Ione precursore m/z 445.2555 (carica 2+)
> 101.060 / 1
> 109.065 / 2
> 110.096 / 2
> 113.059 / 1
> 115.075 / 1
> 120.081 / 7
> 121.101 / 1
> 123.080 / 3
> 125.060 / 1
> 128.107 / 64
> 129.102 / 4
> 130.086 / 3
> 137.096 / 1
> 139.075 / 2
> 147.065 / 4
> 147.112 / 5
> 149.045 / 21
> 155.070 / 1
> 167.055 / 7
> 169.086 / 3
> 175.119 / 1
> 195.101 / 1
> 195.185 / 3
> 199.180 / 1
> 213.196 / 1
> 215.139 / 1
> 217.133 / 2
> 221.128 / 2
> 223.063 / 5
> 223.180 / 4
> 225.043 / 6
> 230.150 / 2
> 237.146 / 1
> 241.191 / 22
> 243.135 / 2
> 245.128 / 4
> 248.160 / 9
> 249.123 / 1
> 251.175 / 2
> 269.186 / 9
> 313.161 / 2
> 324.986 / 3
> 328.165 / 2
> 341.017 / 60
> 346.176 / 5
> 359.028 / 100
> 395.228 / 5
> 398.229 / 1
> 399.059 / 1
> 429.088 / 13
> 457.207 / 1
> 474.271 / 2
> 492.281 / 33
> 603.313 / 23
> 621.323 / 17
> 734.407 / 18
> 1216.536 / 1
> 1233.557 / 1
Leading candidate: (ac)-LLEPFTK
Reliability: 0.60
Alternatives: (ac)-ILEPFTK [0.25]
Leucine and isoleucine cannot be told apart here.
Observed mass: 888.496 Da
Fragment assignments (first sequence):
120.08 → imm F
128.11 → a1+
129.10 → y1-H2O+
130.09 → y1-NH3+
147.11 → y1+
215.14 → internal-LE-CO
217.13 → internal-PF-CO
221.13 → internal-FT-CO
230.15 → y2-H2O+
241.19 → a2+
243.14 → internal-LE
245.13 → internal-PF
248.16 → y2+
249.12 → internal-FT
251.18 → b2-H2O+
269.19 → b2+
328.17 → internal-PFT-H2O
346.18 → internal-PFT
395.23 → y3+
398.23 → b3+
474.27 → y4-H2O+
492.28 → y4+
603.31 → y5-H2O+
621.32 → y5+
734.41 → y6+

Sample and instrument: Species: Nicotiana benthamiana. The proteins had been digested by trypsin. Multiply charged fragments may be listed at their singly charged m/z, since the data were charge-deconvoluted.